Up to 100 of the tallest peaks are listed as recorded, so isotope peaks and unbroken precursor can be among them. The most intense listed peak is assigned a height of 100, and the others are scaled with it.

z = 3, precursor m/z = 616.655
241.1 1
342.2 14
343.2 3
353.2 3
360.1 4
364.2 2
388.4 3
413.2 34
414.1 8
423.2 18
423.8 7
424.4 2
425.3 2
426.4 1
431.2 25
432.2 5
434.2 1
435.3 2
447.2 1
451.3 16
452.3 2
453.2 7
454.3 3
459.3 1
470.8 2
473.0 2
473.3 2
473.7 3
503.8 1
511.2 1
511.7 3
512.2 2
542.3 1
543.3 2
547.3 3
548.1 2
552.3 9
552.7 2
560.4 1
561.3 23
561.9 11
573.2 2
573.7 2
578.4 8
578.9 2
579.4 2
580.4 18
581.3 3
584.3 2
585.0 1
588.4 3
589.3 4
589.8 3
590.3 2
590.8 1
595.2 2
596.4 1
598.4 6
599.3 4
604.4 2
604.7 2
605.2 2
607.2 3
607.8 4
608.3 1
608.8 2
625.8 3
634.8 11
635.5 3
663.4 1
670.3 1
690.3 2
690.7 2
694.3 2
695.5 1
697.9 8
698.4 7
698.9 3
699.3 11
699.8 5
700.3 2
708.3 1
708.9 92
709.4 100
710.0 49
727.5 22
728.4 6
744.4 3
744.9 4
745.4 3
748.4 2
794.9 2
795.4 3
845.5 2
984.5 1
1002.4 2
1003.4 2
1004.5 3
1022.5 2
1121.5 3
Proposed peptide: DK(tmtpro)DDDEVFEK(tmtpro) (confident)
Modified residues: a TMTpro tag on K2 and a TMTpro tag on K10
Molecular formula: C68[13C]14H128N14[15N]4O29
Theoretical neutral mass: 1846.9446 Da
Intensity explained: 33%
Bond coverage: 4 of 9
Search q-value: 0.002
Source protein: Eukaryotic translation initiation factor 4 gamma 1 (EIF4G1, Q04637)
Observed mass: 1846.943 Da
Fragment matches: 451.3 y1, 580.4 y2, 727.5 y3, 511.7 b6 2+, 1121.5 b7, 561.3 b7 2+, 634.8 b8 2+, 699.3 b9 2+, 709.4 y3-H2O, 552.3 b7-H2O 2+, 452.3 y1 isotope, 581.3 y2 isotope, 728.4 y3 isotope

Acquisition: The biological material was derived from Homo sapiens. Conditions of this sample: strain: Ramos; material: cells; extract: streptavidin enrichment of probe-labelled proteins (protein-directed ABPP); method: TMT multiplex, MS3, Orbitrap; multiplexed conditions: DMSO or competitors FWG-1A, FWG-1B, FWG-2A, FWG-2B (50 µM, 3 h) followed by alkyne probes FWG-3A, FWG-3B, FWG-4A, FWG-4B (10 µM, 1 h); fraction: 03. Proteolysis was carried out with trypsin. The technique used to fragment the peptides was CID. Expect fragment mass errors of up to 0.5 m/z.